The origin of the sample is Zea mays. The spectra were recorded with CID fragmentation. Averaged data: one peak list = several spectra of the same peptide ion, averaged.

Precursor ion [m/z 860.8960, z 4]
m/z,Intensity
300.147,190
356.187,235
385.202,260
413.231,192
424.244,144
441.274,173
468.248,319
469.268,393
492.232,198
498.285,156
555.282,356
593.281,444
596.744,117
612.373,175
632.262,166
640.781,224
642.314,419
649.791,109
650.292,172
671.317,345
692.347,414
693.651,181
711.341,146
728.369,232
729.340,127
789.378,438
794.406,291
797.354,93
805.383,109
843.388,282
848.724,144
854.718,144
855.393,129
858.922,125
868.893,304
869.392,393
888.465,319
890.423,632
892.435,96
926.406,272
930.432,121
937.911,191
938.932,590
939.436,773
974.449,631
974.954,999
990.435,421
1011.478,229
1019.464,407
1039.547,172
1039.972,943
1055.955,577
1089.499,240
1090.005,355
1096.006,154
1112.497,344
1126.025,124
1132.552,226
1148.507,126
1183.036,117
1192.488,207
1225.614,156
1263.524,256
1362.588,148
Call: ADLLEEGSFDDAVMAC[Carbamidomethyl]EGVFHTASPVVTGSNSK, 0.90
Mods: carbamidomethylation on C16; Formula: C146H226N38O54S2; Calculated mass: 3439.5548 Da; Bonds covered: 14 of 32; Residues the ladder does not order: A1-L3, G7-D11, G18-S24, P25-V26, G29-K33
Marked peaks: [(492.232, "y5"), (593.281, "y6"), (692.347, "y7"), (888.465, "y9"), (794.406, "y16^2"), (858.922, "y17^2"), (938.932, "y18^2"), (974.449, "y19^2"), (1039.972, "y20^2"), (693.651, "y20^3"), (1089.499, "y21^2"), (300.147, "b3"), (413.231, "b4"), (671.317, "b6"), (1192.488, "b11"), (1263.524, "b12"), (1362.588, "b13"), (930.432, "y18-17^2"), (797.354, "b8-18"), (939.436, "y18^2+i"), (974.954, "y19^2+i"), (1090.005, "y21^2+i")]